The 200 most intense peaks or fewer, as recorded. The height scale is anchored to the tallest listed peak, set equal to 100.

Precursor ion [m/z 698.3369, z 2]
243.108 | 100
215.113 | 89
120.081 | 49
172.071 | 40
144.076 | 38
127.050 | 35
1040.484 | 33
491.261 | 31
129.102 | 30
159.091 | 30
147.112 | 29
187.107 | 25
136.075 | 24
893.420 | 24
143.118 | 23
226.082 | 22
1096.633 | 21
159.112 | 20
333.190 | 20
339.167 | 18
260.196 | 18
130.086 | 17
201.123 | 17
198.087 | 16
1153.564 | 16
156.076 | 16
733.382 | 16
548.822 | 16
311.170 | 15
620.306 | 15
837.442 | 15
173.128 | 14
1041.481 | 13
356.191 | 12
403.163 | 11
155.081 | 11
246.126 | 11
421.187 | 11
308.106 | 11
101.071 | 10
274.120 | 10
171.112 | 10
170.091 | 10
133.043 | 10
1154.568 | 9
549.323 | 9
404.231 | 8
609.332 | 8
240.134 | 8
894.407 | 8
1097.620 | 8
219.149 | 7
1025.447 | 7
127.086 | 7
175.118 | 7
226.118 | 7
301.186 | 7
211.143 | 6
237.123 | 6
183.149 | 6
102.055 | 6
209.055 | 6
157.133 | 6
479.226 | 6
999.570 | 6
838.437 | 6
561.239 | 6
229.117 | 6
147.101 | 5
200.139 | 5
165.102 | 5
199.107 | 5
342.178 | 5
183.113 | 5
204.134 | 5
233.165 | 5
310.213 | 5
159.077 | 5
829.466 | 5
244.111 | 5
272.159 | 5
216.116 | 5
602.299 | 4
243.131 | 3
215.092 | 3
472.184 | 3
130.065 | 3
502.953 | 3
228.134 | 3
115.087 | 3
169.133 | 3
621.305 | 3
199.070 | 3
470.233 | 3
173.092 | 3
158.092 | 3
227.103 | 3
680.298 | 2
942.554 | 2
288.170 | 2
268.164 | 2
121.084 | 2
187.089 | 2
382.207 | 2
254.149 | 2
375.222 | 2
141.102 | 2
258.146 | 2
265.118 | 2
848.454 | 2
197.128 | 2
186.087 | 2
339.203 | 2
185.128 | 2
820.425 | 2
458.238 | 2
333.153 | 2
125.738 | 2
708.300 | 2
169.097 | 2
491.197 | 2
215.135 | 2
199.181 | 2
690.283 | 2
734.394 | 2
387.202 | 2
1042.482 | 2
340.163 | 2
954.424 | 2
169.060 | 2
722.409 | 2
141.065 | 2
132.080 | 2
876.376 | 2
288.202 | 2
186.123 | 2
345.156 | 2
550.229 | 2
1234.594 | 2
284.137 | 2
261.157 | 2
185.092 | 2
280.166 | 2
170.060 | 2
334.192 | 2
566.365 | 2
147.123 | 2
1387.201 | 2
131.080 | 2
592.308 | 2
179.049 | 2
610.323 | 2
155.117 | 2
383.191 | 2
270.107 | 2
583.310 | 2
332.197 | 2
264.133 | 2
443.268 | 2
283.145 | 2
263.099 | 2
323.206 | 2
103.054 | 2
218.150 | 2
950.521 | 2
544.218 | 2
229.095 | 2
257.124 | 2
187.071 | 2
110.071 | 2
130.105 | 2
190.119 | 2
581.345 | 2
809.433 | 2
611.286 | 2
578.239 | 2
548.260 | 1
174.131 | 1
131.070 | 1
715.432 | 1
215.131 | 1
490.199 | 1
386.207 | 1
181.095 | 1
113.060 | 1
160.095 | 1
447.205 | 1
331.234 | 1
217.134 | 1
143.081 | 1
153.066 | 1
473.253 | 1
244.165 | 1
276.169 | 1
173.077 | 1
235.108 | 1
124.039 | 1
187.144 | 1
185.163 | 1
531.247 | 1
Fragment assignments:
  147.11 y1 +K
  333.19 y2 +W
  404.23 y3 +A
  491.26 y4 +S
  620.31 y5 +E
  733.38 y6 +L
  893.42 y7 +C[+57.0215]
  447.21 y7++
  1040.48 y8 +F
  1153.56 y9 +L
  172.07 b1 +[+57.0215]-N
  243.11 b2 +A
  356.19 b3 +L
  129.10 y1-H2O
  130.09 y1-NH3
  387.20 y3-NH3
  473.25 y4-H2O
  602.30 y5-H2O
  876.38 y7-NH3
  226.08 b2-NH3
  339.17 b3-NH3
  144.08 a1
  215.11 a2
  131.08 internal SA-CO
  141.07 internal SA-H2O
  157.13 internal AL-CO
  159.08 internal SA
  185.13 internal AL
  233.17 internal LF-CO
  243.13 internal LE
  246.13 internal C[+57.0215]L-CO
  261.16 internal LF
  274.12 internal C[+57.0215]L
  308.11 internal FC[+57.0215]
  332.20 internal ALF
  345.16 internal SAW
  403.16 internal C[+57.0215]LE
  421.19 internal LFC[+57.0215]
  550.23 internal FC[+57.0215]LE
  102.06 immonium E
  120.08 immonium F
  133.04 immonium C(cam)
  159.09 immonium W
  121.08 immonium F M+1
  130.11 y1-H2O M+1
  160.10 immonium W M+1
  173.08 b1 M+1
  216.12 a2 M+1
  244.11 b2 M+1
  334.19 y2 M+1
  621.31 y5 M+1
  1041.48 y8 M+1
  1042.48 y8 M+2
  1154.57 y9 M+1
Peptide candidates:
1. [+57.0215]-NALFC[+57.0215]LESAWK | medium
Precursor neutral mass: 1394.659 Da

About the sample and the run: Species listed for the study: Mycobacterium tuberculosis and Homo sapiens. Proteomic survey of sputum and blood plasma from people with active tuberculosis, latent tuberculosis and healthy individuals, aiming to find biomarkers that distinguish infection outcomes. Sample conditions: extract: FASP tryptic digest. Proteins were proteolysed with trypsin. The instrument was Q Exactive, and the fragmentation method was HCD.